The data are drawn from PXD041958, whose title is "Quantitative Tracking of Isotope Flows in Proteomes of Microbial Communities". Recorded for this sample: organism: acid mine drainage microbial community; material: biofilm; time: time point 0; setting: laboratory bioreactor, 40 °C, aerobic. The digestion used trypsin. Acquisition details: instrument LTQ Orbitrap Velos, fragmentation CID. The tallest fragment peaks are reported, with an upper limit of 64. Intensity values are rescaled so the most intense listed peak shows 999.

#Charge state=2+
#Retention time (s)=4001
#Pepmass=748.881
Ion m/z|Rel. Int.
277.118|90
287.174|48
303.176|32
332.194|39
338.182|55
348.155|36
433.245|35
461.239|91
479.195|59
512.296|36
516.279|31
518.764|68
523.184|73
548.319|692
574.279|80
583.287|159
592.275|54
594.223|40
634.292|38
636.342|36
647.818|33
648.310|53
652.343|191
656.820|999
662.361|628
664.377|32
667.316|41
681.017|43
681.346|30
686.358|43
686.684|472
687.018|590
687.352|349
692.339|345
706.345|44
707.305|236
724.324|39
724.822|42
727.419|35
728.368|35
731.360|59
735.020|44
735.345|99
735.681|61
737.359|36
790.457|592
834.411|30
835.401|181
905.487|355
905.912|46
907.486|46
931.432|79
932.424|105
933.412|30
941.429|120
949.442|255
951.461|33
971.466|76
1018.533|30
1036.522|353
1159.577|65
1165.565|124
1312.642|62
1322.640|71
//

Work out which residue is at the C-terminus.
Arginine (R).

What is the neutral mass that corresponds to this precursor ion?
1495.747 Da, where the mass equals 2 times (m/z − 1.00728).

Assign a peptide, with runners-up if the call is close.
IAFEMDKNPIYR - 0.99

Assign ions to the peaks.
FE internal	277.118
b3+	332.194
y2+	338.182
AFE internal	348.155
a4+	433.245
b4+	461.239
AFEM internal	479.195
y8++	518.764
FEMD internal	523.184
y4+	548.319
y9++	583.287
b5+	592.275
y10-H2O++	647.818
y10-NH3++	648.310
y10++	656.820
y5+	662.361
y11++	692.339
b6+	707.305
y6+	790.457
b7+	835.401
y7+	905.487
b8-H2O+	931.432
b8-NH3+	932.424
b8+	949.442
y8+	1036.522
b10+	1159.577
y9+	1165.565
y10+	1312.642
b11+	1322.640

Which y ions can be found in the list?
y2, y4, y5, y6, y7, y8, y9, y10 and y11.

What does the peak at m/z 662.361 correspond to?
For m/z 662.361, the assignment is y5+: the last 5 residues (NPIYR), charge 1+.

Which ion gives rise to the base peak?
mz=656.820; ion=y10++; description=the last 10 residues (FEMDKNPIYR), charge 2+